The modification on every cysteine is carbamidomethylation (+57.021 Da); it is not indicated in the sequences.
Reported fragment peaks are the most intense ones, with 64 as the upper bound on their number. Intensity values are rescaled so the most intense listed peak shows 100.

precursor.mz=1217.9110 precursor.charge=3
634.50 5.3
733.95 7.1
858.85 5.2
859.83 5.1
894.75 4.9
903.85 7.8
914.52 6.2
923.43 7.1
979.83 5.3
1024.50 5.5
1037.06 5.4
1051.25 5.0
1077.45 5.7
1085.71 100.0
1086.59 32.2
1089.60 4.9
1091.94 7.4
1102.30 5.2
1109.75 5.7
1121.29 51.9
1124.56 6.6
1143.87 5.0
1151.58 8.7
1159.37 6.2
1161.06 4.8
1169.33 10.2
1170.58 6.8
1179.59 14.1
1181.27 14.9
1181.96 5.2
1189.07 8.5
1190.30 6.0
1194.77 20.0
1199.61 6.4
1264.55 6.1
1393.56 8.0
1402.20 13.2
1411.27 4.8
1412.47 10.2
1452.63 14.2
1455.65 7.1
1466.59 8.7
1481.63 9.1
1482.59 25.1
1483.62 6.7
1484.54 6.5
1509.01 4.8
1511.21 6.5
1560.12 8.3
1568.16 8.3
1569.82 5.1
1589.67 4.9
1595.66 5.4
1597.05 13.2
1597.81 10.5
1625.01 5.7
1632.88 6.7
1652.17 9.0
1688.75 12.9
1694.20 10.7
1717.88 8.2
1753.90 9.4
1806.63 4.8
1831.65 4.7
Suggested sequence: YGQDATNVGDEGGFAPNIQENM(+15.99)EGLELLNVAIEK
How sure: 90%
PTMs: oxidation on M22
Formula: C156H243N41O58S
Precursor mass error: +1.8 ppm
Cleavages seen: 12 of 33
Protein match: phosphopyruvate hydratase (KP509_31G055000, A0A8T2QYW8)
Location: 207-240
Organism: Ceratopteris richardii
Order not fixed by the main ion series: Y1-Q3, D4-T6, N7-V8, G9-G13, N17-I18, E20-N21, M22-V30, A31-I32, E33-K34
Annotated peaks: b18++ 903.85, y18++ 1037.06, y19++ 1085.71, b21++ 1089.60, y20++ 1121.29, a12 1179.59, y21++ 1194.77, b13 1264.55, y26++ 1402.20, b28-H2O++ or b28-NH3++ 1481.63, b15 1482.59, b15 13C 1483.62, y28++ 1509.01, b30++ 1597.05, y31++ 1652.17, b32++ 1688.75, y15 1717.88, b18 1806.63

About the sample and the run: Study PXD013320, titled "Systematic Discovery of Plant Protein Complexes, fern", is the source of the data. The biological source of the sample is Ceratopteris richardii. Peptides were generated by digestion with trypsin. Recorded on Orbitrap Fusion. Fragment tolerance: 0.5 m/z.